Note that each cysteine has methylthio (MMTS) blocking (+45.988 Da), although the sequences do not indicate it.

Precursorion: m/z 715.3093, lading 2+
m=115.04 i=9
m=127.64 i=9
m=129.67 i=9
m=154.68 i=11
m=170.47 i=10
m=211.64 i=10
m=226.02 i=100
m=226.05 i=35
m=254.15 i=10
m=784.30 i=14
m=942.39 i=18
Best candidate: ETGSISAPSECFR (60%)
Interpreted peaks: 784.30 -> y6+, 942.39 -> y8+

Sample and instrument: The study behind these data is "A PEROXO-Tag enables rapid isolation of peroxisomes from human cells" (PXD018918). The analysed material came from Homo sapiens. S-Trap digestion with trypsin; pooled whole-cell or IP peptides fractionated by basic reversed-phase HPLC; nano-LC on C18 with Q Exactive HF-X, top-20 data-dependent acquisition for spectral libraries. Experimental condition: strain: HEK293T; material: whole-cell lysate; extract: none (whole-cell digest); pool: Control-PEROXO and HA-PEROXO cells combined, high pH fractionated. Proteolysis was carried out with trypsin. The measurements were made on Q Exactive HF-X.